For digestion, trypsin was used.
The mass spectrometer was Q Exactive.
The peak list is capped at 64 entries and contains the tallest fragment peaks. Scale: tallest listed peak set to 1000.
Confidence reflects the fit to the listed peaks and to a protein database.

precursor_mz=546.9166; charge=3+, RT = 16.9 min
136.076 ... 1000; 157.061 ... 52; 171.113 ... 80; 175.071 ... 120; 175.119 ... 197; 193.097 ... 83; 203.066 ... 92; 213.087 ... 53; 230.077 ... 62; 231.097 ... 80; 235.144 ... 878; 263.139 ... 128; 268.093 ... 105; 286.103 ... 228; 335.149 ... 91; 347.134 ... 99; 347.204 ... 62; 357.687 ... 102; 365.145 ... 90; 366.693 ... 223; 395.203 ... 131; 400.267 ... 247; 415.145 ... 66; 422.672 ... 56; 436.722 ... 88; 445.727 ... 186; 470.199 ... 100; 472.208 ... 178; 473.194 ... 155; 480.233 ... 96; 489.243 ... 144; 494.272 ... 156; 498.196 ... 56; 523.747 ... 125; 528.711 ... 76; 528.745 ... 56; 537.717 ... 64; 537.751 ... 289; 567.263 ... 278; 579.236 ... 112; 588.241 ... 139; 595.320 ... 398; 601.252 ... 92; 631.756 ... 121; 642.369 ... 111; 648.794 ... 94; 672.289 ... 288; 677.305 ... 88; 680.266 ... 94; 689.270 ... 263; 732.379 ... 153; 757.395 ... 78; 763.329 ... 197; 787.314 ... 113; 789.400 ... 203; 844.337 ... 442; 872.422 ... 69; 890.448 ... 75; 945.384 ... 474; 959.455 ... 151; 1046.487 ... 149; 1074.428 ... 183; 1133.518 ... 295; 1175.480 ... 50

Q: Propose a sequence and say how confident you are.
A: IGDGYSSSDDNQPKR
ID confidence: 0.99
Also possible: -

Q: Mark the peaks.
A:
136.08: immonium Y
171.11: b2
175.12: y1
230.08: int(GDG)
400.27: y3
480.23: y8^2+
523.75: y9^2+
567.26: y10^2+
642.37: y5
648.79: y11^2+
677.31: y12^2+
757.40: y6
763.33: y14^2+
872.42: y7
959.46: y8
1046.49: y9
1133.52: y10

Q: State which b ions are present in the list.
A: b2.

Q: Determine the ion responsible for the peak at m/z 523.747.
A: The annotation at m/z 523.747 is y9^2+, which stands for the last 9 residues (SSDDNQPKR), charge 2+.

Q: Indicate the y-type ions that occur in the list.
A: y1, y3, y5, y6, y7, y8, y9, y10, y11, y12 and y14.

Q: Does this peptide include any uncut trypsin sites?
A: 1, located after K14.